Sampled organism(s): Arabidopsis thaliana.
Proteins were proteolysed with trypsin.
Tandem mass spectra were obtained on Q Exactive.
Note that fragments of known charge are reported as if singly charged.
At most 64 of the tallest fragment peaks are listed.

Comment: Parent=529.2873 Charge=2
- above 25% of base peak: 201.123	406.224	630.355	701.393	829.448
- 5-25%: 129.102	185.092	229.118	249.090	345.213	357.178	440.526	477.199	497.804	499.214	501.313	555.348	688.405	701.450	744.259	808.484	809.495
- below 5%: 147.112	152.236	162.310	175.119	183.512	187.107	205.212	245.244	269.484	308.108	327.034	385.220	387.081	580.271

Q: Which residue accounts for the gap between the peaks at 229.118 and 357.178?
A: The interval measures 128.060 and matches glutamine (Q), residue mass 128.059.

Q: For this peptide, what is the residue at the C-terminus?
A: Arginine [R].

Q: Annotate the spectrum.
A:
mz,ion
175.12,y1
201.12,a2
229.12,b2
357.18,b3
385.22,y3-17
406.22,y7-18^2
501.31,y4
630.36,y5
701.39,y6
829.45,y7

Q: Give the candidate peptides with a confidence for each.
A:
  DLQAEVLNR, near certain